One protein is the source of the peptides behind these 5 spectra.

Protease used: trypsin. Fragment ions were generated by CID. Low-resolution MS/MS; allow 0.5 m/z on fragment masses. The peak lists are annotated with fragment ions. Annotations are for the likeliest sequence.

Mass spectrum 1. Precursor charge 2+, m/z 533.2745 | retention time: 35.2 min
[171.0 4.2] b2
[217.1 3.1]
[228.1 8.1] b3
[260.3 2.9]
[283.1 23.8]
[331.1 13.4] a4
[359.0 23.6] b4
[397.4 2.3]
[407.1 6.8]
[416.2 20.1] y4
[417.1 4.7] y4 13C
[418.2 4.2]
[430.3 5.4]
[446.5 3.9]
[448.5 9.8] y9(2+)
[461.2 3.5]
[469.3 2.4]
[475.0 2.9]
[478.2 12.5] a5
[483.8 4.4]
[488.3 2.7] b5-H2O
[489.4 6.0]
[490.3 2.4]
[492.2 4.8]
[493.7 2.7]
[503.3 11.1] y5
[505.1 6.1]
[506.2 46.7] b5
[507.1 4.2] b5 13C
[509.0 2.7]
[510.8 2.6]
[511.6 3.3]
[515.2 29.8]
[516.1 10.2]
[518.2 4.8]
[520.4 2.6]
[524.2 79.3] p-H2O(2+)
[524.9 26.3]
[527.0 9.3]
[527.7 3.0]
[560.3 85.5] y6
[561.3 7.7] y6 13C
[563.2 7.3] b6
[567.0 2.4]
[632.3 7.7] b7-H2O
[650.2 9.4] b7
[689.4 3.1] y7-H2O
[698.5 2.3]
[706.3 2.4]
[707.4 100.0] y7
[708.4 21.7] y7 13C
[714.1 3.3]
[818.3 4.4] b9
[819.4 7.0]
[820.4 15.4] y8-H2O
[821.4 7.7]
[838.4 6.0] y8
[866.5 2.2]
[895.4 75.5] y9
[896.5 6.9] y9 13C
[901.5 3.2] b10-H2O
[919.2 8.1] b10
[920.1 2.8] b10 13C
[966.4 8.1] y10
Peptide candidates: {"VAGMFGSPATK": "very high"}

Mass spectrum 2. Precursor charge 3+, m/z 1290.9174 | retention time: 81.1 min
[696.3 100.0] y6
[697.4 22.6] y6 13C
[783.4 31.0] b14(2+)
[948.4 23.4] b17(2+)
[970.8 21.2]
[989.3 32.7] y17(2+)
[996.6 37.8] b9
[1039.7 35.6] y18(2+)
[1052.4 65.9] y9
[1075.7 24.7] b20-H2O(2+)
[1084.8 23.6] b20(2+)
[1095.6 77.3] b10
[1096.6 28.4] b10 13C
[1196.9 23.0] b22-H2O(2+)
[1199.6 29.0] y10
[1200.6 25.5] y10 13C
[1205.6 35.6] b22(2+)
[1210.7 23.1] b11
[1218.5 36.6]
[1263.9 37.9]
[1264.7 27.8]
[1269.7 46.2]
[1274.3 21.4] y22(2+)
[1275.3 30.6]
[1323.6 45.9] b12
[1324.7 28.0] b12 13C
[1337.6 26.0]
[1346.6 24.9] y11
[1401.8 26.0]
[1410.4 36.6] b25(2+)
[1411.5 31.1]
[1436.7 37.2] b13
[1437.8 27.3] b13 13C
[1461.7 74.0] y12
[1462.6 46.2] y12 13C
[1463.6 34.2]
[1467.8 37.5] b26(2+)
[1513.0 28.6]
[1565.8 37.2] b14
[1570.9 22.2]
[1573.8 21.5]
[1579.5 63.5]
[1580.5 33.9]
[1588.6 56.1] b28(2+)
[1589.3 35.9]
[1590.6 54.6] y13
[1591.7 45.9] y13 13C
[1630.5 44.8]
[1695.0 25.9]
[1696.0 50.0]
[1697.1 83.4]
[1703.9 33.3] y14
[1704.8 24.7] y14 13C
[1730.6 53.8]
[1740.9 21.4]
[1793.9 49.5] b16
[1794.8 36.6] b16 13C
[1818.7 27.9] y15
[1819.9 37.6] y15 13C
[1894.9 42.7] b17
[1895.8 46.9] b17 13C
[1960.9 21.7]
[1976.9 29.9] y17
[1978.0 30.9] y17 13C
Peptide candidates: {"TALESHEDLVDLLEEVTGTDLEDM(+15.99)FDQITDSMDK": "very high"}

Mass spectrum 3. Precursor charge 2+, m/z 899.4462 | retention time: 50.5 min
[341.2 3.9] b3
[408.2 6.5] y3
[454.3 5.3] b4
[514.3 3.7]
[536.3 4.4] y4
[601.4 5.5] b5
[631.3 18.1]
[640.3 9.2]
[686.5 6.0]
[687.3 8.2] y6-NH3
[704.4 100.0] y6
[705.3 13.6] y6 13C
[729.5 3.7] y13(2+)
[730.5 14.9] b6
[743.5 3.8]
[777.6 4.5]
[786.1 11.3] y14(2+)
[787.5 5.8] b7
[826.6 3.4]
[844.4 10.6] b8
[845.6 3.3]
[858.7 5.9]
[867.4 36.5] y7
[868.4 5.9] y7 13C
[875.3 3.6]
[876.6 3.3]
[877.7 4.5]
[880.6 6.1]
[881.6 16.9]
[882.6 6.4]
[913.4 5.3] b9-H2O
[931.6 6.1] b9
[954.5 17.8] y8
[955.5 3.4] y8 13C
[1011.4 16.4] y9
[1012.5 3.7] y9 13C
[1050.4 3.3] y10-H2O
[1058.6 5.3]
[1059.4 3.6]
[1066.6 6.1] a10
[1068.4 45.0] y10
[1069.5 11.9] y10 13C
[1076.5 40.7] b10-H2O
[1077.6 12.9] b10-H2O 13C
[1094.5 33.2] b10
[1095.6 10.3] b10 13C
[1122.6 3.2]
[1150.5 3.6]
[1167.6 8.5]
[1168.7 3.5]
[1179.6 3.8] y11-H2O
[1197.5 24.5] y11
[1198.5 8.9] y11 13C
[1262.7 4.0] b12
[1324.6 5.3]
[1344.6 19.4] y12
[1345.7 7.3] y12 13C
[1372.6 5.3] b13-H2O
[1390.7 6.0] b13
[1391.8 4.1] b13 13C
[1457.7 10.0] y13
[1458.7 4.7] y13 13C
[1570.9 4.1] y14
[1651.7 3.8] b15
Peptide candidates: {"VQILFEGGSYPAQNM(+15.99)K": "very high"}

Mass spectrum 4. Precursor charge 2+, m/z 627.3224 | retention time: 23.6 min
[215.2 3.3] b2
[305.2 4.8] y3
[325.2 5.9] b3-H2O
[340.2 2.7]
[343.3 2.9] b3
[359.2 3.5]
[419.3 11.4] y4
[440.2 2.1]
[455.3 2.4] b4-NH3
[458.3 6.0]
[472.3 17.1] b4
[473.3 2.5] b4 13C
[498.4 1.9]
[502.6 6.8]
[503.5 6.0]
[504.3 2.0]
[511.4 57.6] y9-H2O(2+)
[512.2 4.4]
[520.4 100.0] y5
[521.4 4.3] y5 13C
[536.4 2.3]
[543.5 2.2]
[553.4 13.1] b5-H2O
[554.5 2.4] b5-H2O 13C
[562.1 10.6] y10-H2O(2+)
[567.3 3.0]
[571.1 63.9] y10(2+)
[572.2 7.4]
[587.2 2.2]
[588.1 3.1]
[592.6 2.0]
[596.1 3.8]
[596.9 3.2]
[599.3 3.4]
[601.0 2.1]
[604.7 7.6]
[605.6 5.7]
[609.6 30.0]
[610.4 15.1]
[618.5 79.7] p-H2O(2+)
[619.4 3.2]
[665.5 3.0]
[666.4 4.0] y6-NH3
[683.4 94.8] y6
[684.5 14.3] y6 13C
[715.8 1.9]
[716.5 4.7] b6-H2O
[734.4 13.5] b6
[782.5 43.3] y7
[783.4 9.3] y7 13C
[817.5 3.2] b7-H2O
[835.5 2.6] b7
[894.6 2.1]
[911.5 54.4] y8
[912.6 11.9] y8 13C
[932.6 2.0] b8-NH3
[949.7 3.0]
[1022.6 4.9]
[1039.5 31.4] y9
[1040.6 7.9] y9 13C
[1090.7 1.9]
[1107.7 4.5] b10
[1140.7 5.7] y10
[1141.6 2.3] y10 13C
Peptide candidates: {"ITQEVYTNGTK": "very high"}

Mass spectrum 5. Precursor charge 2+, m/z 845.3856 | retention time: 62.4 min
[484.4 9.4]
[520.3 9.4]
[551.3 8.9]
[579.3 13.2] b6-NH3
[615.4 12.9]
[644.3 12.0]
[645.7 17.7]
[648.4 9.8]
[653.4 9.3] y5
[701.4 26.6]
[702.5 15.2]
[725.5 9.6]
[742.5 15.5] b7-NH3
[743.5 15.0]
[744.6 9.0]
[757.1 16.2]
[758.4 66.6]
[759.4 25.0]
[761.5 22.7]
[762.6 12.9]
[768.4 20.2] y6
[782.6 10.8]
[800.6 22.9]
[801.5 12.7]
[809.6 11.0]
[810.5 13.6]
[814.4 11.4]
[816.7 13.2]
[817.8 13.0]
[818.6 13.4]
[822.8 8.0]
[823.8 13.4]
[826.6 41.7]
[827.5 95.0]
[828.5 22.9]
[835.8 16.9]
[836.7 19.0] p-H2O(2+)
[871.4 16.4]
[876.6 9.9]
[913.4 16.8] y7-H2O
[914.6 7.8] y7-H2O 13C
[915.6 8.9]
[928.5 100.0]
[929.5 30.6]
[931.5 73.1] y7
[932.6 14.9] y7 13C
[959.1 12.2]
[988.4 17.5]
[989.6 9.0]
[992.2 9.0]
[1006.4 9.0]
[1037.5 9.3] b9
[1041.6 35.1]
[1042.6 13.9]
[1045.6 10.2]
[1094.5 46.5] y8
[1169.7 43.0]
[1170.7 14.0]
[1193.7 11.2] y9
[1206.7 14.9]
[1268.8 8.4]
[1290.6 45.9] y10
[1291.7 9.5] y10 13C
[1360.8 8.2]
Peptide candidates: {"GLDNPVYYDFTEEK": "very high"}

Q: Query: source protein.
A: Uncharacterized protein (SAMN02745229_04003, A0A1M6G0C2, Butyrivibrio fibrisolvens).

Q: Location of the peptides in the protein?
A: VAGMFGSPATK (89-99), GLDNPVYYDFTEEK (184-197), TALESHEDLVDLLEEVTGTDLEDMFDQITDSMDK (282-315), VQILFEGGSYPAQNMK (343-358), ITQEVYTNGTK (378-388).

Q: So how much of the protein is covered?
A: 86 of 495 residues covered (17%).